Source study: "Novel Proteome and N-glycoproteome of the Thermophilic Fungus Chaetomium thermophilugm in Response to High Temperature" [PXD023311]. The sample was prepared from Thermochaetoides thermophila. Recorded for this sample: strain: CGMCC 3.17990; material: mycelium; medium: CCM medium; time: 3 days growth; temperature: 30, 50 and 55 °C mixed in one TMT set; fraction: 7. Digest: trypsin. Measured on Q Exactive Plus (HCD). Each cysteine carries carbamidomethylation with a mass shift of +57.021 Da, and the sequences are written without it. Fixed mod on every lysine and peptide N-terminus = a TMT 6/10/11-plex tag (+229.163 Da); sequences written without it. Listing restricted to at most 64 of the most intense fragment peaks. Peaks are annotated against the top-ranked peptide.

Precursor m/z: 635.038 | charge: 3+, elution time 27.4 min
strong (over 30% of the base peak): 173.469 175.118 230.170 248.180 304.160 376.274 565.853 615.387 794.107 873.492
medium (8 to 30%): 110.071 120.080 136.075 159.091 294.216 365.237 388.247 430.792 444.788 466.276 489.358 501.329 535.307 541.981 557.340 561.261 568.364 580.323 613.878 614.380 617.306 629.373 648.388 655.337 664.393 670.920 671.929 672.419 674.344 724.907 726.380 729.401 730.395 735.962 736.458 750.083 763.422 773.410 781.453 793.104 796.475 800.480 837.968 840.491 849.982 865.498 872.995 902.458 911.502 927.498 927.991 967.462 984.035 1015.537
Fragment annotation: b6++ (565.853) | b7++ (615.387) | whole tag (230.170) | y2 (304.160) | y1 (175.118) | b4++ (444.788) | y6 (773.410) | b10++ (800.480) | b8++ (671.929) | y7 (902.458) | y8 (1015.537) | b5++ (501.329) | y5 (674.344) | b9++ 13C (736.458) | b9++ (735.962) | y4 (561.261) | b3++ (388.247) | b6-NH3++ (557.340) | b1++ (294.216)
Top candidate: KMGILEVIQEER (secure)
Formula: C78[13C]8H149N19[15N]2O24S
Calculated mass: 1902.1014 Da
Matched intensity: 37%
Cleavages seen: 10 of 11
Taxon: Chaetomium thermophilum
Stretches of unproven order: M2-G3